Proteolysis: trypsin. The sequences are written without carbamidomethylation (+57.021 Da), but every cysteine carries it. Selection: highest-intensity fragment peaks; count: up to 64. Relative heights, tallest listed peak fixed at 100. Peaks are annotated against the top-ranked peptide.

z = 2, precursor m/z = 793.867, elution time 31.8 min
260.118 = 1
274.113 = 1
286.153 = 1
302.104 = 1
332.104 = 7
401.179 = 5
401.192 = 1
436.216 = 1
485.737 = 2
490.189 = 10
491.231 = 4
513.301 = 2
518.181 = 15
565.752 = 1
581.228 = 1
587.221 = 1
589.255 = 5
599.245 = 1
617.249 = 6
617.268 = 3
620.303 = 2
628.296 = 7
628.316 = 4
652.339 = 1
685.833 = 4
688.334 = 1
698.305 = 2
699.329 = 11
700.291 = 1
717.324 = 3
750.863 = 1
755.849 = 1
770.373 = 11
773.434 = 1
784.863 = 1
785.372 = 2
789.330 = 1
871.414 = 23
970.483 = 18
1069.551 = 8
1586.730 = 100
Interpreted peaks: y4 at 491.231 | y5 at 628.296 | y6 at 699.329 | y7 at 770.373 | y8 at 871.414 | y8 2+ at 436.216 | y9 at 970.483 | y9 2+ at 485.737 | y10 at 1069.551 | y11 2+ at 628.316 | y12 2+ at 685.833 | b3 at 332.104 | b4 at 518.181 | b5 at 617.249 | b5-H2O at 599.245 | b6-H2O at 698.305 | a4 at 490.189 | a5 at 589.255 | parent-H2O 2+ at 784.863 | parent-NH3 2+ at 785.372 | parent at 1586.730 | int. WV at 286.153 | int. DWV at 401.179
First choice: SEDWVVTAAHCGVR - 99%
Modified residues: only the fixed ones
Chemical formula: C67H103N21O22S
Calculated monoisotopic mass: 1585.7307 Da
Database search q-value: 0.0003
Observed mass: 1585.719 Da
Residues the ladder does not order: S1-E2, C11-R14